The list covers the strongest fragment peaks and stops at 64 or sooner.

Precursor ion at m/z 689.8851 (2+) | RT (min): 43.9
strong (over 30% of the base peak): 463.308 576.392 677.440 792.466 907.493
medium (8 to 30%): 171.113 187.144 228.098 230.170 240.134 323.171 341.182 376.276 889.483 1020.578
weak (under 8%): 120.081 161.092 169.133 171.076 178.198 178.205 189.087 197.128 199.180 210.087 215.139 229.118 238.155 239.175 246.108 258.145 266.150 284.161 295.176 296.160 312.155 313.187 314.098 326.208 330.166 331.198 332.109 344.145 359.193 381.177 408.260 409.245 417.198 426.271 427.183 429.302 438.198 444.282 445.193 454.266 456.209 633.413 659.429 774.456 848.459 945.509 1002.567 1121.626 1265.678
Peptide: IGSTIDDTISK(+229.16), probability 99%
Mods: a TMT 6/10/11-plex tag on K11
Chemical formula: C56[13C]4H104N13[15N]O22
Matched intensity: 85%
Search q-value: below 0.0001
Protein: Clathrin interactor 1 (Clint1, Q99KN9)
Protein positions: 216-226
Protein's organism: Mus musculus
Neutral mass: 1377.756 Da
Order not shown by the fragments: none
Fragment assignments: 907.493 [y(6)]; 463.308 [y(2)]; 677.440 [y(4)]; 792.466 [y(5)]; 576.392 [y(3)]; 376.276 [y(1)]; 1020.578 [y(7)]; 341.182 [b(4)-H2O]; 230.170 [tag ion]; 889.483 [y(6)-H2O]; 187.144 [int. TI-CO]; 171.113 [b(2)]; 228.098 [int. GST-H2O]; 240.134 [b(3)-H2O]; 359.193 [b(4)]; 774.456 [y(5)-H2O]; 171.076 [int. ST-H2O]; 1265.678 [y(10)]; 1121.626 [y(8)]; 215.139 [int. TI]; 331.198 [a(4)]; 189.087 [int. ST]; 258.145 [b(3)]; 445.193 [int. TIDD]; 332.109 [int. DDT]; 314.098 [int. DDT-H2O]; 330.166 [int. TID]; 417.198 [int. STID]; 1002.567 [y(7)-H2O]; 312.155 [int. TID-H2O]; 197.128 [int. TI-H2O]; 659.429 [y(4)-H2O]; 246.108 [int. GST]; 454.266 [b(5)-H2O]; 344.145 [int. IDD]; 161.092 [int. ST-CO]; 229.118 [int. ID]

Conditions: The material is from Mus musculus. Sample details: run type: fraction series; material: liver; genotype: Hlcs floxed; time: 24 h fasted; tmt mix: eGFP-injected control and iCre-injected Hlcs liver knockout; fraction: 23. The peptides come from proteins digested with trypsin. The instrument was Orbitrap Fusion Lumos, and the fragmentation method was HCD.